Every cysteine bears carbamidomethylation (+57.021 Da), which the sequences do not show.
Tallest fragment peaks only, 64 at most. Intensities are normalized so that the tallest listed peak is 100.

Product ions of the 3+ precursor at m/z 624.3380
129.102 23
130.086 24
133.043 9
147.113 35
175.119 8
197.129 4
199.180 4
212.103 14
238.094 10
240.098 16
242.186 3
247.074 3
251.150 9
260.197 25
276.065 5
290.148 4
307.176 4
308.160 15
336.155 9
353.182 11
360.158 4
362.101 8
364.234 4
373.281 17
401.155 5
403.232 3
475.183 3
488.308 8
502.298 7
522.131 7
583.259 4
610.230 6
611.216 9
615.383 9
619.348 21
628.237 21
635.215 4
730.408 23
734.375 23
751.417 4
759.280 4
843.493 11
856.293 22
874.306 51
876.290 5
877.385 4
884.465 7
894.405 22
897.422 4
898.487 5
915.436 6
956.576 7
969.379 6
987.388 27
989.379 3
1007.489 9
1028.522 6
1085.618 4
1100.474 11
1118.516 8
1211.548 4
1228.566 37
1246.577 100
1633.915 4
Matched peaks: 730.408 y6; 843.493 y7; 238.094 b2; 615.383 y5; 175.119 y1; 502.298 y4; 956.576 y8; 1028.522 b9; 915.436 b8; 401.155 b3; 1633.915 y14; 1085.618 y9; 897.422 b8-H2O; 583.259 b5-H2O; 290.148 y2; 403.232 y3
Candidate sequences: {"[Carbamyl]-GHYTVGKEIIDLVLDR": "very low", "[Carbamyl]-GHYTVGKELIDLVLDR": "very low"}

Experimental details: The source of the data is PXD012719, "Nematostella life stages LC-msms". Taxonomy: Nematostella vectensis. Protease for the digest: trypsin. Acquisition was done on Q Exactive. Fragment peaks have been charge-reduced to 1+ wherever their charge could be determined.